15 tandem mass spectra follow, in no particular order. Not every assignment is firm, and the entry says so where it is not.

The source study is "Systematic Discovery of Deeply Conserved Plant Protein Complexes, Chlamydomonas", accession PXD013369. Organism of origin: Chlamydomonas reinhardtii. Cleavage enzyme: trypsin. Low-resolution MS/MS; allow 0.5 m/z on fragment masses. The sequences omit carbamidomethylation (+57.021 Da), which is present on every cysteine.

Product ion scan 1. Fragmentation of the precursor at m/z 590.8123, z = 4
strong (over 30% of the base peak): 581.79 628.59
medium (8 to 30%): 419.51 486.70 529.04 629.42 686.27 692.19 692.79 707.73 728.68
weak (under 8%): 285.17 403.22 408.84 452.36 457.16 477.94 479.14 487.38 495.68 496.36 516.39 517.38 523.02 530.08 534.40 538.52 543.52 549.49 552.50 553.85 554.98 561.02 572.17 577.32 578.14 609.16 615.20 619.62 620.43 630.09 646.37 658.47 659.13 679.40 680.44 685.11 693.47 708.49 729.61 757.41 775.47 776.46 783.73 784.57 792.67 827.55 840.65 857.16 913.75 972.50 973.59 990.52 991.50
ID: not identified

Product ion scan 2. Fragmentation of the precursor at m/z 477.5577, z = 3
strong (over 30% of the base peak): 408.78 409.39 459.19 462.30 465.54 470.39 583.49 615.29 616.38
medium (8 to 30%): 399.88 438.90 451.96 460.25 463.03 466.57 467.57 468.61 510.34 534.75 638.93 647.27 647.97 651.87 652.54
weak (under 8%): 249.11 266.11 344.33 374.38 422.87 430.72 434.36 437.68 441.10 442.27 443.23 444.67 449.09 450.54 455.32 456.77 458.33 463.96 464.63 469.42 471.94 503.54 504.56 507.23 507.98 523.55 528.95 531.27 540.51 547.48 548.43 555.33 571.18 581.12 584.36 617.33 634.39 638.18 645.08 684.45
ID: HQAYDERPAMGR
ID confidence: 98%
Calculated monoisotopic mass: 1429.6521 Da; Precursor error: -0.6 ppm; Bond coverage: 6 of 11; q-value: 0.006
Peak annotations:
434.36,y4
531.27,y5
408.78,y7++
583.49,y10++
647.27,y11++
615.29,b5
534.75,b9++
399.88,y7-H2O++

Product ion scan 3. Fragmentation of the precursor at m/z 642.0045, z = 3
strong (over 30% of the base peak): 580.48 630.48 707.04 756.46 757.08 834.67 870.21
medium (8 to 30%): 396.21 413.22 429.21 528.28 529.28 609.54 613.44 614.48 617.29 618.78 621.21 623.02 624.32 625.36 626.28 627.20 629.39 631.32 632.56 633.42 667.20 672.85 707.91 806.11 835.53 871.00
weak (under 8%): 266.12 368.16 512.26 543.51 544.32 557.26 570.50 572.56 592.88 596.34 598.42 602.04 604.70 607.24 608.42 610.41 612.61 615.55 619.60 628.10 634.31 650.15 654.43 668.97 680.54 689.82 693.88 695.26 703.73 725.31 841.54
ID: GQAGVVNNAAGAAAKPTAAER
ID confidence: 90%
Calculated monoisotopic mass: 1922.9922 Da; Precursor error: -0.3 ppm; Bond coverage: 7 of 20; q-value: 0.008
Peak annotations:
557.26,y12++
592.88,y13++
707.04,y15++
756.46,y16++
806.11,y17++
834.67,y18++
870.21,y19++
580.48,y19+++
413.22,b5
512.26,b6
429.21,y4-NH3
396.21,b5-NH3

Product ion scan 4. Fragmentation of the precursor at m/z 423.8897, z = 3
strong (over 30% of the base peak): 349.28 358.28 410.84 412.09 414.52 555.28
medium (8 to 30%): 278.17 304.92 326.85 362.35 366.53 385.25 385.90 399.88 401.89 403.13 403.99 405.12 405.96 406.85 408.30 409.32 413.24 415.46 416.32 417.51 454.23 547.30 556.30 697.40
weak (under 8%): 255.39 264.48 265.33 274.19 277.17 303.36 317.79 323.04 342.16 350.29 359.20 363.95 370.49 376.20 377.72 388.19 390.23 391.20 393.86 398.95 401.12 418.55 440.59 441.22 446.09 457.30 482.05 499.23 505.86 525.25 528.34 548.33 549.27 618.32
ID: RPAETPATANGGK
ID confidence: 30%
Peak annotations:
547.30,y6
618.32,y7
358.28,y8++
454.23,b4
555.28,b5
278.17,b5++
326.85,b6++
362.35,b7++
548.33,y6 13C
556.30,b5 13C

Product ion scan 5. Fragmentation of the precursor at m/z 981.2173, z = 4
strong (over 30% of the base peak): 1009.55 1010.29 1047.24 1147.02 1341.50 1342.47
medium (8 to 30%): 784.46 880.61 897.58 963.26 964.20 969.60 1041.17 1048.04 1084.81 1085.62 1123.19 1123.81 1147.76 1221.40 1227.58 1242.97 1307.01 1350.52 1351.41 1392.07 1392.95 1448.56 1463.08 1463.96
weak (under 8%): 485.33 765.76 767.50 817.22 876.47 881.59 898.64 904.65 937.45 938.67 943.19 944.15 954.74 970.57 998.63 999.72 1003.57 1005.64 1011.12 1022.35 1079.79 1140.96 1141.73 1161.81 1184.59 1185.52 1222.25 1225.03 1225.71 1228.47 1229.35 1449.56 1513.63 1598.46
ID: AANDIADLLTPQSGAYYDVWLDGEKFMSAYKEDPK
ID confidence: 90%
Calculated monoisotopic mass: 3920.8455 Da; Precursor error: -1.4 ppm; Bond coverage: 12 of 34; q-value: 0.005
Peak annotations:
937.45,y8
1022.35,y17++
1079.79,y18++
1242.97,y20++
1307.01,y22++
1463.08,y25++
1009.55,y26+++
1047.24,y27+++
1084.81,y28+++
1123.19,y29+++
1147.02,y30+++
485.33,b5
784.46,b8
897.58,b9
998.63,b10
1225.71,b23++
767.50,b8-NH3
1350.52,y23++ or b14-NH3
898.64,b9 13C

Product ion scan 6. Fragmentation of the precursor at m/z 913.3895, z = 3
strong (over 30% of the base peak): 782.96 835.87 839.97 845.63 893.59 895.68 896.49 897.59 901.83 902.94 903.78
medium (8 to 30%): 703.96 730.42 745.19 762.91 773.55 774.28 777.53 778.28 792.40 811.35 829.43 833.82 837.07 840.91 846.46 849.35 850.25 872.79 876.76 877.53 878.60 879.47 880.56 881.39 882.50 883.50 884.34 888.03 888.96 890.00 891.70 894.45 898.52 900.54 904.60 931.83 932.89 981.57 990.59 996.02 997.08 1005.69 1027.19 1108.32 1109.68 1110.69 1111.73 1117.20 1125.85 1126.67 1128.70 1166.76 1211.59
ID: not identified

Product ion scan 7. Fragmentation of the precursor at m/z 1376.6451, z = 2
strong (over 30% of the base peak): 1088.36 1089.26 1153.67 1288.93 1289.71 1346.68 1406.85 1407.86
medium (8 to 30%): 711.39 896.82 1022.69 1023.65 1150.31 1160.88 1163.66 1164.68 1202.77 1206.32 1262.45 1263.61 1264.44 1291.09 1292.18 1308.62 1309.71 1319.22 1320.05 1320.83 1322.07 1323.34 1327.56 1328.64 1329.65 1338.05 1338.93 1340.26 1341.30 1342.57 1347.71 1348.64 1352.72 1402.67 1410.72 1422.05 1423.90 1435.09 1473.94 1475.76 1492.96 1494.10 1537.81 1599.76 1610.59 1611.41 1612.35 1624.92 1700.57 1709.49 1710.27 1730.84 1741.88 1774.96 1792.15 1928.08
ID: no confident match

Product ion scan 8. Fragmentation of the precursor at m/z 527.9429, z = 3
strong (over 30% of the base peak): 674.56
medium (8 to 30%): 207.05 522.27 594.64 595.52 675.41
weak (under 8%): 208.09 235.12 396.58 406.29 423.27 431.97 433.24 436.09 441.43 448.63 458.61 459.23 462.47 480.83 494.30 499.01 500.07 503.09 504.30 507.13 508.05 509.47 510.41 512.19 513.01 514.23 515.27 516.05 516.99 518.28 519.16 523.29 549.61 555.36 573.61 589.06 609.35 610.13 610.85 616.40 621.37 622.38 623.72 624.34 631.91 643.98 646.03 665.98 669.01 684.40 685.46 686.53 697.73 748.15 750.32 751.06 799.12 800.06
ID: SFGNFLATEGNLRR
ID confidence: 95%
Calculated monoisotopic mass: 1580.8059 Da; Precursor error: +0.6 ppm; Bond coverage: 4 of 13; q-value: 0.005
Peak annotations:
515.27,y9++
589.06,y10++
646.03,y11++
674.56,y12++
235.12,b2
207.05,a2
522.27,precursor-H2O+++

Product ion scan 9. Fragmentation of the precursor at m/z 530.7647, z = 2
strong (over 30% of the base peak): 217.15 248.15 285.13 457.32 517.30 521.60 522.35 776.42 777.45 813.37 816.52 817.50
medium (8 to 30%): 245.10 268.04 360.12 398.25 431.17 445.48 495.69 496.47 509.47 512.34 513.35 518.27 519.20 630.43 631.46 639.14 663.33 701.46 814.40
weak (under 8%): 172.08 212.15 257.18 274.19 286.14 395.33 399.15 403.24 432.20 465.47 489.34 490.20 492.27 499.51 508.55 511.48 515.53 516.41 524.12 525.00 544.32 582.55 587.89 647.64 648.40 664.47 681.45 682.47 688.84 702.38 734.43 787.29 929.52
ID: FHINWDTK
ID confidence: 80%
Peak annotations:
248.15,y2
663.33,y5
776.42,y6
457.32,y7++
285.13,b2
398.25,b3
512.34,b4
813.37,b6
257.18,a2
521.60,precursor-H2O++
399.15,b3 13C
664.47,y5 13C
777.45,y6 13C
814.40,b6 13C

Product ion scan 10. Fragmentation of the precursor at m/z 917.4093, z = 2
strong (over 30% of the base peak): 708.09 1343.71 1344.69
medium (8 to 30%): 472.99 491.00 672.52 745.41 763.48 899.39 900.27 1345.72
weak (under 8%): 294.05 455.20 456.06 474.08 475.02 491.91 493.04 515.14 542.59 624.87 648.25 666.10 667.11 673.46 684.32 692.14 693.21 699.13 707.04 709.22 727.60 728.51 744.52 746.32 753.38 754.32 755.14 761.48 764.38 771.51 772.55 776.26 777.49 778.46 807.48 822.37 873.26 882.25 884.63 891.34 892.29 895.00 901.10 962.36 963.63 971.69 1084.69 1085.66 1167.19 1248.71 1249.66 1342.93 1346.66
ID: none found

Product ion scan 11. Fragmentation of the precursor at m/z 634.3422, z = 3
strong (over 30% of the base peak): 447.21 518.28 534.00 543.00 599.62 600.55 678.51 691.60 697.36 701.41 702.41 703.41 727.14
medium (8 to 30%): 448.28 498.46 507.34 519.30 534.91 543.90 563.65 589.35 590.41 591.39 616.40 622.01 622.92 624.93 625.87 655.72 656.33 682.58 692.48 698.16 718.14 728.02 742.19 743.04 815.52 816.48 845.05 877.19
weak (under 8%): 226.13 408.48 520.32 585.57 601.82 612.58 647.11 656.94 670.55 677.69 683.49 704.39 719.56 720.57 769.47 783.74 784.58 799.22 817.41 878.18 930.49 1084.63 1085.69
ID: RELGEGEGVSALLERSAK
ID confidence: 30%
Peak annotations:
590.41,y5
816.48,y7
543.00,b11++
599.62,b12++
656.33,b13++
817.41,y7 13C

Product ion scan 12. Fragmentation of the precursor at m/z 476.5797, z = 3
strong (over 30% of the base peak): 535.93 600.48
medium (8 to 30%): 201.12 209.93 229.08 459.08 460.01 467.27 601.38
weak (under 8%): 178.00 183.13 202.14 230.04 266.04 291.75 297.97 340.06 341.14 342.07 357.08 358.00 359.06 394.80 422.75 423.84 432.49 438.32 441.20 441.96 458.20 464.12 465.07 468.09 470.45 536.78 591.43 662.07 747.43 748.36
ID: DLELLMMHNRR
ID confidence: 90%
Calculated monoisotopic mass: 1426.7173 Da; Precursor error: -0.0 ppm; Bond coverage: 4 of 10; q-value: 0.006
Peak annotations:
422.75,y6++
535.93,y8++
600.48,y9++
438.32,y10+++
229.08,b2
591.43,y9-H2O++
201.12,a2

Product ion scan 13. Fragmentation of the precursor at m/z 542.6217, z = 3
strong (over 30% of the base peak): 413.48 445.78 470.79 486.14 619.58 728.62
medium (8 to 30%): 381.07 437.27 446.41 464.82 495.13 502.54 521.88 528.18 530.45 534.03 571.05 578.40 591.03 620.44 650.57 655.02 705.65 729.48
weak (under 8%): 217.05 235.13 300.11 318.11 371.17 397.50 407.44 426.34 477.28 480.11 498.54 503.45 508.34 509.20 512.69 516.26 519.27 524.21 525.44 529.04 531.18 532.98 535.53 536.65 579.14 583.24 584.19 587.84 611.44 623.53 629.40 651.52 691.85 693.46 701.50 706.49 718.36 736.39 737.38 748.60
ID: TDTAPHLPPGGRPGPR
ID confidence: 98%
Calculated monoisotopic mass: 1624.8434 Da; Precursor error: -0.1 ppm; Bond coverage: 7 of 15; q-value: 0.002
Peak annotations:
426.34,y4
445.78,y9++
502.54,y10++
571.05,y11++
381.07,y11+++
619.58,y12++
413.48,y12+++
655.02,y13++
705.65,y14++
470.79,y14+++
217.05,b2
318.11,b3
486.14,b5
736.39,b7
737.38,b7 13C

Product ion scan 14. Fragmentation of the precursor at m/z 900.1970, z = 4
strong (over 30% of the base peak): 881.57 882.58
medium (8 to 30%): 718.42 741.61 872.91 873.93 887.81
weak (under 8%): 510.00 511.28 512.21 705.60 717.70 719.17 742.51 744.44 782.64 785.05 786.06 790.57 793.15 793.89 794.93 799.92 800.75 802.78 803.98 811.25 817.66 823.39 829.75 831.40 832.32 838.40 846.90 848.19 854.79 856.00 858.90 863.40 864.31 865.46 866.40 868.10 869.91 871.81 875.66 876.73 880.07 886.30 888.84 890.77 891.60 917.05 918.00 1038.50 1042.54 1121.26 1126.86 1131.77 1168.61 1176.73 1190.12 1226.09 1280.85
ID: not identified

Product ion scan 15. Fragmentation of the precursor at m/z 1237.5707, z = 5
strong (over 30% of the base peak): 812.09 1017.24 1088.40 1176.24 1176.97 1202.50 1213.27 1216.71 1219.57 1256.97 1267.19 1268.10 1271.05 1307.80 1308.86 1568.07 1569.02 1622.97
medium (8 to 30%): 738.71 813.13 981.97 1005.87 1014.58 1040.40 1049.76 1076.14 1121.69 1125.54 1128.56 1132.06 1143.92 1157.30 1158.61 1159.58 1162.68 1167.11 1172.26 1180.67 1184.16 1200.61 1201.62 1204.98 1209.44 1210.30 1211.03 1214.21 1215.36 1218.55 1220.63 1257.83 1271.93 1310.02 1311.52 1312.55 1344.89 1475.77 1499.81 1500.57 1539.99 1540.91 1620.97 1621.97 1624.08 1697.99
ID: not identified